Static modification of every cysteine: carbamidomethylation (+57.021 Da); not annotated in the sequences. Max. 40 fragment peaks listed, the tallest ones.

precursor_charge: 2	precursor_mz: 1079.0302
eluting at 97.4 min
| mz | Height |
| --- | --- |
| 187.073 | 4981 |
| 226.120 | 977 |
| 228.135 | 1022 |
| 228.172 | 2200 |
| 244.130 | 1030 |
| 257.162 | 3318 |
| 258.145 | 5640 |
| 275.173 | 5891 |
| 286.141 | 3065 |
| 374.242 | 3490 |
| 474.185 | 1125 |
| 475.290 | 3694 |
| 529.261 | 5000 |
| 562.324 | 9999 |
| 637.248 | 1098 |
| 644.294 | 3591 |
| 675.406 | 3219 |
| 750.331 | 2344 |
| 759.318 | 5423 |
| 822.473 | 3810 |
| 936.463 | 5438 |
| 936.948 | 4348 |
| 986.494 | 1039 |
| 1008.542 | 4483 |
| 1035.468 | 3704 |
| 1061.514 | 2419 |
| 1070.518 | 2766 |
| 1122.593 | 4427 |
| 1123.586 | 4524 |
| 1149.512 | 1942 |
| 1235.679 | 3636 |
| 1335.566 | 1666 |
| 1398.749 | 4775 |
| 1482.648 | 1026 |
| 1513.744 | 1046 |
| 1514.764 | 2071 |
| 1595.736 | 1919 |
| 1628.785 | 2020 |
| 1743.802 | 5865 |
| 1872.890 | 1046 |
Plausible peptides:
1) DAVKDDDYLNGEFISTVQK (near certain, 99%)
Modified residues: none
Molecular formula: C94H145N23O35
Mass error: +8.6 ppm
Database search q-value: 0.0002
Source protein: Malate dehydrogenase, cytoplasmic (NEMVEDRAFT_v1g185681, A7S4V3)
Protein positions: 211-229
Marked peaks:
- b2, 187.073
- internal LN, 228.135
- internal VK, 228.172
- internal KD, 244.130
- y2-H2O, 257.162
- a3, 258.145
- y2, 275.173
- b3, 286.141
- y3, 374.242
- internal KDDD, 474.185
- y4, 475.290
- b5, 529.261
- y5, 562.324
- b6, 644.294
- y6, 675.406
- b7, 759.318
- y7, 822.473
- y16^2+, 936.463
- y9, 1008.542
- b9, 1035.468
- p-NH3^2+, 1070.518
- y10, 1122.593
- b10, 1149.512
- y11, 1235.679
- b12, 1335.566
- y12, 1398.749
- b13, 1482.648
- y13, 1513.744
- b14, 1595.736
- y14, 1628.785
- y15, 1743.802

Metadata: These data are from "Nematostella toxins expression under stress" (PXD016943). Origin (species): Nematostella vectensis. Sample conditions: material: whole polyps (3 females pooled); strain: North Carolina population; treatment: control (20 °C, normal conditions). Proteins were cut into peptides with trypsin. Mass spectrometer: Q Exactive. Fragmentation method: HCD.